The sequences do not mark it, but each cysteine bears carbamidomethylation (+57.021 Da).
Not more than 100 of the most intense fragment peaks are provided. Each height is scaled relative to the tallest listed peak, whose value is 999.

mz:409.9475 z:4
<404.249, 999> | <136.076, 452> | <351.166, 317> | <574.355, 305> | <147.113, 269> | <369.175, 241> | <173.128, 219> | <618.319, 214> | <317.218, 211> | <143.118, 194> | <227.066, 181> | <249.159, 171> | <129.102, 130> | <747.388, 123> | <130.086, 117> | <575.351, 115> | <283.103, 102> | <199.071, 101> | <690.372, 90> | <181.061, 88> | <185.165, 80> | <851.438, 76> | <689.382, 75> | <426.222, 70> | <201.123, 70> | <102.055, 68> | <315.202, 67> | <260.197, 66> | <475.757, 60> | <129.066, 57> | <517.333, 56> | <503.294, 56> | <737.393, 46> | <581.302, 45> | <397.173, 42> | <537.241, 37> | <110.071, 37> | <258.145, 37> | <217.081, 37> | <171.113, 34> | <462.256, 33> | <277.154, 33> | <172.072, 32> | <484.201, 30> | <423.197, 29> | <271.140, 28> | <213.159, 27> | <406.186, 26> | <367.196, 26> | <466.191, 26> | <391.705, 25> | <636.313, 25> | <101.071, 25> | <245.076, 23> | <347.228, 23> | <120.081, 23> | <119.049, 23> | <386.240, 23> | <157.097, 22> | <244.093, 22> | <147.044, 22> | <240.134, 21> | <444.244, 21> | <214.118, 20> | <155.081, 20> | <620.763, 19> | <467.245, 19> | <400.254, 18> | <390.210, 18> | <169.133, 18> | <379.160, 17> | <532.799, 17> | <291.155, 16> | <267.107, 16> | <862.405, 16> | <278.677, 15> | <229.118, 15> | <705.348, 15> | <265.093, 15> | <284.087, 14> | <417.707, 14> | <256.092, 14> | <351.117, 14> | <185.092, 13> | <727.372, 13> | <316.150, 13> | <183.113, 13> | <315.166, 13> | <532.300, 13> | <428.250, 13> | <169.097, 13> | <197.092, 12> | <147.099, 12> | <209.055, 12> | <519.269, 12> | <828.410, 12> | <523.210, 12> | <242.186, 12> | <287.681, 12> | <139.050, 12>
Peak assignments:
ion	m/z
y3	406.186
y4	519.269
y6	727.372
y7	828.410
y10++	620.763
b2	185.092
a2	157.097
imm. H	110.071
Best candidate: SPVLDCHTAHIACR (0.50)
Measured neutral mass: 1635.761 Da

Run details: The digesting enzyme was trypsin. These are HCD spectra.